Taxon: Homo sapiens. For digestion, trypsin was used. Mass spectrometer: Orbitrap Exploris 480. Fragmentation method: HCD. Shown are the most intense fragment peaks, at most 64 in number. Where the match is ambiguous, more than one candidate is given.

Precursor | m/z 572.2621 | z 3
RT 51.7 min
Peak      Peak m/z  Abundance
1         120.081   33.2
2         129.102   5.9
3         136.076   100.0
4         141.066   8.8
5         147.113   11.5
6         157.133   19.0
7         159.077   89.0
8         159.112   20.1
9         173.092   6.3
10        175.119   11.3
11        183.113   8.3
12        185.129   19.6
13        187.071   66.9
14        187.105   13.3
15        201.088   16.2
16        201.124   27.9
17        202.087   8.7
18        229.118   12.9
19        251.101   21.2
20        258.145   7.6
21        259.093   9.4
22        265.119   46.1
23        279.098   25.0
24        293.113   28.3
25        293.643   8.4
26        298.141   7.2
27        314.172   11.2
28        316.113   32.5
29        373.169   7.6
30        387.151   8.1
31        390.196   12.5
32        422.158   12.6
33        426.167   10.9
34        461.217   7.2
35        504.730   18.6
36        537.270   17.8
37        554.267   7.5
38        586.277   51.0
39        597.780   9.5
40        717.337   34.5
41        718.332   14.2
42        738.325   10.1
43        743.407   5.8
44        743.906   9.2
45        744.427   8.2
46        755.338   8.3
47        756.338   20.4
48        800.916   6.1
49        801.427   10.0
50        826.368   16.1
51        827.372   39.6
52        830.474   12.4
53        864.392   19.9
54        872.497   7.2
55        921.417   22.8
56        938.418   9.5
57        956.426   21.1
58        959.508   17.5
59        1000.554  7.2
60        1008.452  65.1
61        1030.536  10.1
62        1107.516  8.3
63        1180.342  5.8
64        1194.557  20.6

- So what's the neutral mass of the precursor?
  1713.764 Da, which is the difference m/z − 1.00728 multiplied by 3.

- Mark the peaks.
  136.076 = Y immonium | 1008.452 = y8 | 265.119 = a2 | 717.337 = y5 | 120.081 = F immonium | 293.113 = b2 | 921.417 = y7 | 1194.557 = y10 | 864.392 = y6 | 504.730 = y8^2 | 422.158 = b3 | 175.119 = y1 | 597.780 = y10^2 | 1107.516 = y9 | 554.267 = y9^2 | 461.217 = y7^2

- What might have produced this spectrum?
  YEEVSVSGFEEFHR (99%)

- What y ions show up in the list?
  y1, y5, y6, y7, y8, y9 and y10.

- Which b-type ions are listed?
  b2 and b3.

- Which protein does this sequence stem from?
  Thioredoxin domain-containing protein 17 (TXNDC17, Q9BRA2), residues 4 to 17.

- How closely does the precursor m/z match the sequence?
  The calculated m/z is 572.2618, so the error is +0.6 ppm.